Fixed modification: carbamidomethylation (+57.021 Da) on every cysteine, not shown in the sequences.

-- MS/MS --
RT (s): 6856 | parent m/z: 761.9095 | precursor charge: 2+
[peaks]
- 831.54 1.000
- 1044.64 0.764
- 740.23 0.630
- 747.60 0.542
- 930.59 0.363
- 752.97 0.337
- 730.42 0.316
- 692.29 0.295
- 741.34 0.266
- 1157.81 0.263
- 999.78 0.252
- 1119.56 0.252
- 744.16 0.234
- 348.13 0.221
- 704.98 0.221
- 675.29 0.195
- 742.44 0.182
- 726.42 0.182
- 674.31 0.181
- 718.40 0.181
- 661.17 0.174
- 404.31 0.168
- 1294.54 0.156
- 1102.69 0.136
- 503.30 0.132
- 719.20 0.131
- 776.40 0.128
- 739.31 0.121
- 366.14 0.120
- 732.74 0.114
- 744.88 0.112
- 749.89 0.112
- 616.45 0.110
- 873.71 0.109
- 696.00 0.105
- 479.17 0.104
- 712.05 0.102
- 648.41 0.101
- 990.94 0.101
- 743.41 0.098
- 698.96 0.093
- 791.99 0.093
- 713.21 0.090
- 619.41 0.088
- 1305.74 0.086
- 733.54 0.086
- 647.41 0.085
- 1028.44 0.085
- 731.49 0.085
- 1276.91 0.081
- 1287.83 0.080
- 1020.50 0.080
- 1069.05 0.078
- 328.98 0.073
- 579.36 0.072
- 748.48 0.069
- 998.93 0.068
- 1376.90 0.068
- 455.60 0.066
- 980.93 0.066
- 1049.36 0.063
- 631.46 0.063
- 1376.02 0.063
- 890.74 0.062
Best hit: DSYLNVTNIVSVAK, 0.99
Modifications: none
Monoisotopic mass: 1521.8039 Da
Mass error: +0.4 ppm
Cleavages seen: 11 of 13
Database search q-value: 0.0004
Protein's organism: Bacillus subtilis
Observed mass: 1521.804 Da
Order not fixed by the main ion series: D1-S2, S11-V12
Fragment matches: 348.13 = b3-H2O, 366.14 = b3, 404.31 = y4, 479.17 = b4, 503.30 = y5, 579.36 = y11^2, 616.45 = y6, 661.17 = y12^2, 674.31 = b6-H2O, 675.29 = b6-NH3, 692.29 = b6, 730.42 = y7, 731.49 = y7+i, 752.97 = precursor-H2O^2, 776.40 = b7-NH3, 831.54 = y8, 930.59 = y9, 1020.50 = b9, 1044.64 = y10, 1119.56 = b10, 1157.81 = y11, 1305.74 = b12, 1376.90 = b13

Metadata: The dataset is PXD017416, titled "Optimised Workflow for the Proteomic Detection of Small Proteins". Organism of origin: Bacillus subtilis subsp. subtilis str. 168. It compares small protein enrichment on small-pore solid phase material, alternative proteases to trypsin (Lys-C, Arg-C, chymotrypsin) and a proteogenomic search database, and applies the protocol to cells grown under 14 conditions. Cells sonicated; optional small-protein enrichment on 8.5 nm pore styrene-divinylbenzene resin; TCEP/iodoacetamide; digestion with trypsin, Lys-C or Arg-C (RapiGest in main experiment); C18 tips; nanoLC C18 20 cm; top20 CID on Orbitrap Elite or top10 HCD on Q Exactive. The protease used was trypsin. Fragmented using CID. The fragment scans are low resolution (about ±0.5 m/z).